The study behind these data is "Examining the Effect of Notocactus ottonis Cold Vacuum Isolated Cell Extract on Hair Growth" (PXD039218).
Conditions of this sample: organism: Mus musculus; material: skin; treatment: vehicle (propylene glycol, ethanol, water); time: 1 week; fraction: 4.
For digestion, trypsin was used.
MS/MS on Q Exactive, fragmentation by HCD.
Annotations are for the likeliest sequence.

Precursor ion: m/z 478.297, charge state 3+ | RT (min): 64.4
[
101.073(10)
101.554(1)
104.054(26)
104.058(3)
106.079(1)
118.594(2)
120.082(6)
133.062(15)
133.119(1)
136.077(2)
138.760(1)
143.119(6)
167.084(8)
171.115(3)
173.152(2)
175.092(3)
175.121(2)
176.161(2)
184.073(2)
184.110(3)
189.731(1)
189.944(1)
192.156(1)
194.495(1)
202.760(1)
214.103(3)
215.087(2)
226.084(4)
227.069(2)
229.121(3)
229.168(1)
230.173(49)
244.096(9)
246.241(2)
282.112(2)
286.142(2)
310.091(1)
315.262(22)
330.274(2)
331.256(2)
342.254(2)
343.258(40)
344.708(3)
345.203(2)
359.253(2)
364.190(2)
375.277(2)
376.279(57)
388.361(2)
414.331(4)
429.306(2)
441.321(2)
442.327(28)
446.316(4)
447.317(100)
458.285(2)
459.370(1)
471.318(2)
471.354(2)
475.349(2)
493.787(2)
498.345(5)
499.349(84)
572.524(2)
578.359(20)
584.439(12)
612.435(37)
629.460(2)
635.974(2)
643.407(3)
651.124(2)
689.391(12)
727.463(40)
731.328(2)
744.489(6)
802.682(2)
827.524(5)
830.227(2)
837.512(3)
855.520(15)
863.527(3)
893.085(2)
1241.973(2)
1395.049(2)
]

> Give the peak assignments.
376.279 y1 +K(+229.16)
447.317 y2 +A
578.359 y3 +M
343.258 b1 +(+229.16)-I
442.327 b2 +V
499.349 b3 +G
612.435 b4 +L
727.463 b5 +D
855.520 b6 +Q
359.253 y1-NH3
429.306 y2-H2O
689.391 y4-NH3
345.203 y4-NH3^2
837.512 b6-H2O
315.262 a1
414.331 a2
471.354 a3
584.439 a4
827.524 a6
143.119 GL-CO internal
171.115 GL internal
229.121 LD internal
244.096 DQ internal
286.142 GLD internal
101.073 Q immonium
104.054 M immonium
230.173 whole tag

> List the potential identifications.
* (+229.16)-IVGLDQMAK(+229.16) [0.99]

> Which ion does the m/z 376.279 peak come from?
The ion y1 accounts for m/z 376.279: the last residue (K), charge 1+.